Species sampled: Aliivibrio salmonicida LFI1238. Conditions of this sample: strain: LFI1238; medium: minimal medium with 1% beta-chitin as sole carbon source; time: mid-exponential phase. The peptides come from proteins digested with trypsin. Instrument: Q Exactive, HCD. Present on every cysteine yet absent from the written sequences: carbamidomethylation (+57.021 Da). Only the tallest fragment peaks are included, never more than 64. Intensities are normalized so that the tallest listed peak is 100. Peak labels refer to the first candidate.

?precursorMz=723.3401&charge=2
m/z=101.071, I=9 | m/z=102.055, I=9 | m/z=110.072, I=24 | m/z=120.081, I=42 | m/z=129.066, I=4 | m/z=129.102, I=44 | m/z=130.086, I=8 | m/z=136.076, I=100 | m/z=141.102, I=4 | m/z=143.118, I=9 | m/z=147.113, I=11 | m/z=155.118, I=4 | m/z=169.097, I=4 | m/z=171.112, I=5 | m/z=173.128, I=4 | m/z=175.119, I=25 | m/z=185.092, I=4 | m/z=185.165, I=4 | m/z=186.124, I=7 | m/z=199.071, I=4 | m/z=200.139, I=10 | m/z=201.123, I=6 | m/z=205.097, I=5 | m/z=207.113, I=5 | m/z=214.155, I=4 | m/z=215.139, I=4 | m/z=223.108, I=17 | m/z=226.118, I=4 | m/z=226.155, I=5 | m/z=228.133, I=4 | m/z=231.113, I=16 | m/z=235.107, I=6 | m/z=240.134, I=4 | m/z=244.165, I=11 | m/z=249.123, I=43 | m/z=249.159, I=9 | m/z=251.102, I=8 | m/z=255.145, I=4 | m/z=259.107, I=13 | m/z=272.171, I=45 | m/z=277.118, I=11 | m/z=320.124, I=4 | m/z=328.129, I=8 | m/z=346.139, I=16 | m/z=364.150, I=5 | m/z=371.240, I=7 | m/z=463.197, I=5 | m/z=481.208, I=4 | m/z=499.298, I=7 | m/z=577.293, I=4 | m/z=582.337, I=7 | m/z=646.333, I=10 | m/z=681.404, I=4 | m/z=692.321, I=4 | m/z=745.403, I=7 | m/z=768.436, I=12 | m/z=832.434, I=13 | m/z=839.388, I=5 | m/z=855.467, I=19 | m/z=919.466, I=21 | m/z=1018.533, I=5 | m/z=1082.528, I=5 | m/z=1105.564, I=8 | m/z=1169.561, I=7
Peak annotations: 175.119 y1 +R, 272.171 y2 +P, 371.240 y3 +V, 499.298 y4 +Q, 646.333 y5 +M[Oxidation], 745.403 y6 +V, 832.434 y7 +S, 919.466 y8 +S, 1082.528 y9 +Y, 1169.561 y10 +S, 277.118 b2 +EF, 364.150 b3 +S, 255.145 y2-NH3, 582.337 y5-CH4SO, 681.404 y6-CH4SO, 768.436 y7-CH4SO, 855.467 y8-CH4SO, 1018.533 y9-CH4SO, 1105.564 y10-CH4SO, 259.107 b2-H2O, 346.139 b3-H2O, 102.055 a1, 249.123 a2, 200.139 int. QV-CO, 207.113 int. FS-CO, 223.108 int. SY-CO, 228.133 int. QV, 235.107 int. FS, 251.102 int. SY, 101.071 Q immonium, 120.081 F immonium, 136.076 Y immonium
Proposed peptides:
1. EFSYSSVM[Oxidation]QVPR - very strong, 99%
Elemental formula: C63H96N16O21S | Explained intensity: 68% | Backbone bonds with an ion: 10 of 11 | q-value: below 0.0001 | Source protein: Large ribosomal subunit protein uL5 (rplE, B6EPT7)